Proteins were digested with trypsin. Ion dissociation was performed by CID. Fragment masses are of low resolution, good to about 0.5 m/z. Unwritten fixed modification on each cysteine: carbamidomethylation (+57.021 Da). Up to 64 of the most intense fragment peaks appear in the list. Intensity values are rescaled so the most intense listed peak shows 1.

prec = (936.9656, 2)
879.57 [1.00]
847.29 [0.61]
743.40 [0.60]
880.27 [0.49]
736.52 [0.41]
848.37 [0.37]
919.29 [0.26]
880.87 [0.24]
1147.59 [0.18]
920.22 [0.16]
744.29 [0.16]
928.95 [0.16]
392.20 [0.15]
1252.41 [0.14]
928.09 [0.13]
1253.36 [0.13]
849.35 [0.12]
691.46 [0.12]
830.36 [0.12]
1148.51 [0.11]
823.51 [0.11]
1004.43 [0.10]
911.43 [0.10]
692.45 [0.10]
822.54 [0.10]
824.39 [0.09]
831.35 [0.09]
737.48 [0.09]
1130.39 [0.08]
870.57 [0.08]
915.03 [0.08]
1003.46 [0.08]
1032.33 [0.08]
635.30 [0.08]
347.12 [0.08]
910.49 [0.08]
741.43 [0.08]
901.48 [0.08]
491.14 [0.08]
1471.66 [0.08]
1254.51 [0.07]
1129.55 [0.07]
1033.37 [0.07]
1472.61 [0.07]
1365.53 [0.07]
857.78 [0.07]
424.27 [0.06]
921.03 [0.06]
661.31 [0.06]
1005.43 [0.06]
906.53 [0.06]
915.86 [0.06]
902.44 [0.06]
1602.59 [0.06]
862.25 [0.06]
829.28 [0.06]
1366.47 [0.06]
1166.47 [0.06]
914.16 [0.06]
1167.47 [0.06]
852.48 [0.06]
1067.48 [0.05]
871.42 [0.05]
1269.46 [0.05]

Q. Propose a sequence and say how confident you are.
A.
- DLYVLGYSDTFNGRPR	99%

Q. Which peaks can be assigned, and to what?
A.
392.20 → b3
491.14 → b4
635.30 → y11²⁺
661.31 → b6
741.43 → y13²⁺
830.36 → y7-NH3
847.29 → y7
848.37 → y7 iso1
870.57 → y15-H2O²⁺
879.57 → y15²⁺
911.43 → b8
928.09 → p-H2O²⁺
1032.33 → y9-NH3
1252.41 → y11-NH3
1253.36 → y11-NH3 iso1
1269.46 → y11
1365.53 → y12-NH3
1366.47 → y12-NH3 iso1

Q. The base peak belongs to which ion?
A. m/z 879.57 is identified as y15²⁺, representing the last 15 residues (LYVLGYSDTFNGRPR), charge 2+.

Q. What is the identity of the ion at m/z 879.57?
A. At m/z 879.57 the ion is y15²⁺, which denotes the last 15 residues (LYVLGYSDTFNGRPR), charge 2+.

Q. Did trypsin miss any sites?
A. None.

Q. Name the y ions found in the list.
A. y7, y11, y13 and y15.